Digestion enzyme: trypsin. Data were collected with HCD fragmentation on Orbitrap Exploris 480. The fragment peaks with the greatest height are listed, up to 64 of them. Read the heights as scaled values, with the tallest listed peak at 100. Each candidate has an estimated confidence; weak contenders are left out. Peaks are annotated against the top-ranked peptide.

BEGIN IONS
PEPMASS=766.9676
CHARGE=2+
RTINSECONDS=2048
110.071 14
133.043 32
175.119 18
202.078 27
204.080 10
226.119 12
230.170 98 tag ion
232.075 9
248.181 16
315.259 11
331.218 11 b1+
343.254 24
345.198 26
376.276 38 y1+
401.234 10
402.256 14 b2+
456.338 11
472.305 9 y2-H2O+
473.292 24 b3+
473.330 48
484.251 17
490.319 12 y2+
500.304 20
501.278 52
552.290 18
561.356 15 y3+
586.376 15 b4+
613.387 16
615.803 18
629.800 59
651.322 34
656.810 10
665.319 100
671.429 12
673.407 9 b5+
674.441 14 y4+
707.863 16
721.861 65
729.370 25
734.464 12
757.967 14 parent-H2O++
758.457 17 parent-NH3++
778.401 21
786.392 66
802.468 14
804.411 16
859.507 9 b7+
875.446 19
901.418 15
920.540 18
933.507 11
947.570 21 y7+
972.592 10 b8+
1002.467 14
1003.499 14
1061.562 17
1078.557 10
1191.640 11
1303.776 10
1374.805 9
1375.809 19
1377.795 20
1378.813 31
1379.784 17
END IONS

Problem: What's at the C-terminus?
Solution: Residue: lysine (K).

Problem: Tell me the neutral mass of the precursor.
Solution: In daltons, 1531.921, from (m/z − 1.00728) × 2.

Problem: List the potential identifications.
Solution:
#1 (tmt)-TAAISSVLANK(tmt) | probable

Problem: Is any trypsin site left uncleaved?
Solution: None.

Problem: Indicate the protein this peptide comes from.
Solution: Elongation factor Tu (tuf, A0A0N0ZV85, Chryseobacterium indologenes), residues 29 to 39.